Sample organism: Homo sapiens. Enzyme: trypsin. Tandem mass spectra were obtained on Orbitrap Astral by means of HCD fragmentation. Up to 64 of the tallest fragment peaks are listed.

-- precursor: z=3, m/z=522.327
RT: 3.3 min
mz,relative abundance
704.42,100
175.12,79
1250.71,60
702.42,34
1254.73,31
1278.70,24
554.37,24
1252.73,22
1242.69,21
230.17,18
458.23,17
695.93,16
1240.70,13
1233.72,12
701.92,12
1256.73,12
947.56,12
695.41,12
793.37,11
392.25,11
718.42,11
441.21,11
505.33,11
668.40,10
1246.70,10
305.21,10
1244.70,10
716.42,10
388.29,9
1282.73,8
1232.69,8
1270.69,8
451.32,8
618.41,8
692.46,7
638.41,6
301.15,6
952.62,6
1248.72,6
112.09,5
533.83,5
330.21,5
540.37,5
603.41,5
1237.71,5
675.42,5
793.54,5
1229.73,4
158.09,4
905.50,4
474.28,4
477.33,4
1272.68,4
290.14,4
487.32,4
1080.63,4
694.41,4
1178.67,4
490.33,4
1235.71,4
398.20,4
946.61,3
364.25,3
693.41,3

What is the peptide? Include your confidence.
[TMTpro]-SILGK[TMTpro]PADR
Assignment confidence: 0.99
Alternatives: none

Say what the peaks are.
immonium R-NH3 (112.09), y1-NH3 (158.09), y1 (175.12), y2 (290.14), tag ion (305.21), a1 (364.25), b1 (392.25), y4-NH3 (441.21), y4 (458.23), y6²⁺ (474.28), a2 (477.33), b2-H2O (487.32), b2 (505.33), b5²⁺ (554.37), internal LGK[TMTpro] (603.41), b3 (618.41), b7²⁺ (638.41), b8²⁺ (695.93), y6 (947.56)

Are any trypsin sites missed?
Zero.

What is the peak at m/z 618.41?
m/z: 618.41 | Ion: b3 | Description: the first 3 residues (SIL), charge 1+